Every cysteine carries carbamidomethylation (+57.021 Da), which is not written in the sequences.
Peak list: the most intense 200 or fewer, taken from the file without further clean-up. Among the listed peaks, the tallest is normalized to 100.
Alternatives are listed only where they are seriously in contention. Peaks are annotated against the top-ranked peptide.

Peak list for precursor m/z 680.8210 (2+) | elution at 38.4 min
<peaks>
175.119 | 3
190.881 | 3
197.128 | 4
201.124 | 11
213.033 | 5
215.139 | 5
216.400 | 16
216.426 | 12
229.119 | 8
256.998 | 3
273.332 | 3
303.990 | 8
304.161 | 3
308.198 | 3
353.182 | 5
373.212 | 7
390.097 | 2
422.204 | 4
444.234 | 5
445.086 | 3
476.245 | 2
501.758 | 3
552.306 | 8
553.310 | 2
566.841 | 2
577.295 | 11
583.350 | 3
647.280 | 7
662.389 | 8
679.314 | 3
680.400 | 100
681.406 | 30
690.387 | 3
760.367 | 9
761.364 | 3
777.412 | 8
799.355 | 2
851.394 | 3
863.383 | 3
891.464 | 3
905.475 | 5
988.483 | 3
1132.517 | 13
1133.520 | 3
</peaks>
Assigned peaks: 175.119 (y1) | 304.161 (y2) | 647.280 (y5) | 760.367 (y6) | 988.483 (y8) | 1132.517 (y10) | 229.119 (b2) | 201.124 (a2) | 761.364 (y6 isotope) | 1133.520 (y10 isotope)
ID: VEGSDLLNNDER, high, 99%
Elemental formula: C54H89N17O24
Theoretical neutral mass: 1359.6266 Da
Precursor error: +0.6 ppm
Bonds covered: 6 of 11
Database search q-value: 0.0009
Organism: Danio rerio
Observed mass: 1359.627 Da

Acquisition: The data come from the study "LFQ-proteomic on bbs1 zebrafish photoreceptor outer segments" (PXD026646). The biological material was derived from Danio rerio. Sample details: material: photoreceptor outer segments (retina); genotype: bbs1 knockout; time: adult, 5 months; extract: sucrose gradient enriched outer segments. The digestion used trypsin. Mass spectrometer: Q Exactive HF. Fragmentation method: HCD.